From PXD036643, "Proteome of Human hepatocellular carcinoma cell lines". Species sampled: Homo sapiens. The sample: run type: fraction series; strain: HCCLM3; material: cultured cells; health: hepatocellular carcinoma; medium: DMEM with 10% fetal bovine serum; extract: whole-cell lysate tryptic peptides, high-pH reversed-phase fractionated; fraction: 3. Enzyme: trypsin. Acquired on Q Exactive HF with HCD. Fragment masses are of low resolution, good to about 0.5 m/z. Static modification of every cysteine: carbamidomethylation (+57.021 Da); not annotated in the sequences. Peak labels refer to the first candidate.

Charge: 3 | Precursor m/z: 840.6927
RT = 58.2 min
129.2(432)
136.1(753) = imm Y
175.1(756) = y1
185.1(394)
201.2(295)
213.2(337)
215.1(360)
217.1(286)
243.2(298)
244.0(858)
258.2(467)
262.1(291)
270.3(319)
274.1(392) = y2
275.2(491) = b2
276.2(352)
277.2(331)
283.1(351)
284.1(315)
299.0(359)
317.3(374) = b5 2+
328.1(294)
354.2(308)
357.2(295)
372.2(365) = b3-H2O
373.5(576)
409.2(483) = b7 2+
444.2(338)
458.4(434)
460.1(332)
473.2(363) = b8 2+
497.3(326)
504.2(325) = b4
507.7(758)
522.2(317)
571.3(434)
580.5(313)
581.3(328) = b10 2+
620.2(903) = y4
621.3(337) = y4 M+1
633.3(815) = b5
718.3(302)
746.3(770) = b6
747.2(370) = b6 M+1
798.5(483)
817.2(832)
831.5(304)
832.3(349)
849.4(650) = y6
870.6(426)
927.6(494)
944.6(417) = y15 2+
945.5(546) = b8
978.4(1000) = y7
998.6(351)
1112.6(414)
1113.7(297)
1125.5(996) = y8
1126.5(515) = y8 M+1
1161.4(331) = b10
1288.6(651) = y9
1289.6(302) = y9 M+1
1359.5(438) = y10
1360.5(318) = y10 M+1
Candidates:
1) HHDNELAQSEAYFENDCWVR [high]
Modifications: only the fixed ones | Explained intensity: 48% | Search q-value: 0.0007 | Organism: Homo sapiens | Precursor neutral mass: 2519.056 Da | Peptide ends: one end was not made by the enzyme